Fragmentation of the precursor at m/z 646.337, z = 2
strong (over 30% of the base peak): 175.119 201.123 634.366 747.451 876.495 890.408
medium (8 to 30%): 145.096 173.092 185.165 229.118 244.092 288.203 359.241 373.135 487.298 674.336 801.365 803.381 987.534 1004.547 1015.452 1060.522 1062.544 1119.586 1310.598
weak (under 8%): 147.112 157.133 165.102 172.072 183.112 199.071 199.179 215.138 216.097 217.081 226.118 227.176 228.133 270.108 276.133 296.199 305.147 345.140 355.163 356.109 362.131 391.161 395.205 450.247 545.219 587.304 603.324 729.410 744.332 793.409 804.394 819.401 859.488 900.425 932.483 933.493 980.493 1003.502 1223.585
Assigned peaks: 145.096 [a_2]; 173.092 [b_2]; 175.119 [y_1]; 199.071 [TD-18 internal]; 216.097 [DQ-28 internal]; 217.081 [TD internal]; 244.092 [DQ internal]; 270.108 [b_3-18]; 276.133 [FQ internal]; 288.203 [y_2]; 345.140 [TDQ internal]; 359.241 [y_3]; 373.135 [DQE internal]; 487.298 [y_4]; 545.219 [b_5]; 634.366 [y_5]; 747.451 [y_6]; 876.495 [y_7]; 987.534 [y_8-17]; 1004.547 [y_8]; 1119.586 [y_9]
Sequence: ATDQEIFQAIR - 99%
Formula: C56H90N16O19
Calculated monoisotopic mass: 1290.6568 Da
Bond coverage: 9 of 10
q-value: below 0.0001
Precursor neutral mass: 1290.659 Da
Order not shown by the fragments: A1-T2

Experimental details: Conditions of this sample: organism: Bdellovibrio bacteriovorus; material: cells; extract: whole cell extract; method: Q Exactive, HCD, 120 min gradient. Proteolysis was carried out with trypsin. Which fragmentation method? HCD.